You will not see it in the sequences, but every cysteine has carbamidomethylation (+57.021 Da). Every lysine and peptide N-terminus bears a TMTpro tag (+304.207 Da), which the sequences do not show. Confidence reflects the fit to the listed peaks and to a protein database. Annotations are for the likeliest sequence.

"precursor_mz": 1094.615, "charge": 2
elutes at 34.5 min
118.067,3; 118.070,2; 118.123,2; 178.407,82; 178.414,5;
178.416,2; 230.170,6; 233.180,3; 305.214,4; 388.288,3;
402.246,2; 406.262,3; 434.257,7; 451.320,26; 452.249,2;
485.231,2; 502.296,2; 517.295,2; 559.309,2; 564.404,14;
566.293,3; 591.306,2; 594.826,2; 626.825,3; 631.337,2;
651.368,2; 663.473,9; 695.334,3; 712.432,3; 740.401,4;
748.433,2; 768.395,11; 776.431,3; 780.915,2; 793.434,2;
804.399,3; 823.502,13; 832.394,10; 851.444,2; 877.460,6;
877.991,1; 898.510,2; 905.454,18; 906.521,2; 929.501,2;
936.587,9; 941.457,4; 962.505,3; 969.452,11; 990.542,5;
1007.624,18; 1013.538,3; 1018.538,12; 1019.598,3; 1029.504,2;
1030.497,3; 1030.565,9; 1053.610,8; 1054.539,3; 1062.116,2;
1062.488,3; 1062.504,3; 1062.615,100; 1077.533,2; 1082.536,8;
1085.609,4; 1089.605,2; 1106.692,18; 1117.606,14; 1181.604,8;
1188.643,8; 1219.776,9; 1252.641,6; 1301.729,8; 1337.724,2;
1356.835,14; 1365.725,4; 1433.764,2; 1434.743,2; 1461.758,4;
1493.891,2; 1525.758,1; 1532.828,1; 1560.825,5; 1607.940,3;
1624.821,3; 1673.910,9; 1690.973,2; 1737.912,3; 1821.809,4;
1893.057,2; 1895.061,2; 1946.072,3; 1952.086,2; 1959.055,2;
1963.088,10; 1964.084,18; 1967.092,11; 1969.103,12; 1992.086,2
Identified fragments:
451.320  y1 +K
564.404  y2 +L
663.473  y3 +V
823.502  y4 +C
936.587  y5 +L
1007.624  y6 +A
1106.692  y7 +V
1219.776  y8 +I
1356.835  y9 +H
1493.891  y10 +H
1607.940  y12 +GG
877.991  y13++ +M(+15.99)
434.257  b1 +E
695.334  b4 +M(+15.99)GG
832.394  b5 +H
969.452  b6 +H
1082.536  b7 +I
1181.604  b8 +V
591.306  b8++
1252.641  b9 +A
626.825  b9++
1365.725  b10 +L
1525.758  b11 +C
1624.821  b12 +V
1737.912  b13 +L
1690.973  y13-CH4SO
517.295  b2-CH4SO
631.337  b4-CH4SO
768.395  b5-CH4SO
905.454  b6-CH4SO
1018.538  b7-CH4SO
1117.606  b8-CH4SO
1188.643  b9-CH4SO
1301.729  b10-CH4SO
1461.758  b11-CH4SO
1560.825  b12-CH4SO
1673.910  b13-CH4SO
406.262  a1
804.399  a5
941.457  a6
1054.539  a7
1337.724  a10
1062.615  prec-CH4SO++
1085.609  prec-H2O++
305.214  whole tag
Top candidate: EM(+15.99)GGHHIVALCVLK (confidence 0.99)
Backbone bonds with an ion: 12 of 13 | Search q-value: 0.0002 | Measured neutral mass: 2187.215 Da

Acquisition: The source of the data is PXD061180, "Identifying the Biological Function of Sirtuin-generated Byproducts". Derived from Homo sapiens. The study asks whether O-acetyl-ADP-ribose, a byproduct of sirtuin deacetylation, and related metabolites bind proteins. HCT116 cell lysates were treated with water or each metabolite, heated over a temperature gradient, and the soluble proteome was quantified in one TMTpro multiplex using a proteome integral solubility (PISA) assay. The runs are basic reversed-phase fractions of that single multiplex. Proteolytic enzyme: trypsin. Note that the data were acquired on Orbitrap Fusion Lumos with HCD fragmentation.